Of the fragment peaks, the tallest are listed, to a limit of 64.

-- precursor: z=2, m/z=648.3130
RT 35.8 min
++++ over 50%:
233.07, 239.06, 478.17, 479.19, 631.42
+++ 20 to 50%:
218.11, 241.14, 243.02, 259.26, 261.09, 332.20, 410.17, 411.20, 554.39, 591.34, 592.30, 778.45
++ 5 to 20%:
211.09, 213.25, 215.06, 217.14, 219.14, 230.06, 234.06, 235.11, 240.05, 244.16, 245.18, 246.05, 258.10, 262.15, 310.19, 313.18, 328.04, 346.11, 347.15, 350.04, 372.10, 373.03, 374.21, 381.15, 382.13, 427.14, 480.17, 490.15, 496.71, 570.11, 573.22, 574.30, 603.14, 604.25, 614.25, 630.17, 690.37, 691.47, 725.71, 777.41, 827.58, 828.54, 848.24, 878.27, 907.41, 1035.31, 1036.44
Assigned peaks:
mz,ion
218.11,y2 +AK
381.15,y3 +Y
478.17,y4 +P
591.34,y5 +L
690.37,y6 +V
777.41,y7 +S
261.09,b2 +EM
574.30,y5-NH3
243.02,b2-H2O
372.10,b3-H2O
233.07,a2
Likeliest peptide: EMEESVLPYAK
Estimated confidence: 0.99
Close rivals: none found
Molecular formula: C57H90N12O20S; Explained intensity: 28%; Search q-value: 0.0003; Protein: Aldo-keto reductase YhdN (yhdN, P80874); Protein positions: 184-194; Stretches of unproven order: E1-M2, A10-K11

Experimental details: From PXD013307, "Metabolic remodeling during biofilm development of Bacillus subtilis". Sample species: Bacillus subtilis subsp. subtilis NCIB 3610 = ATCC 6051 = DSM 10. Experimental condition: strain: NCIB 3610; material: pellicle biofilm cells; time: 32 h. The peptides come from proteins digested with trypsin. These are HCD spectra. MS2 resolution: low (0.5 m/z tolerance).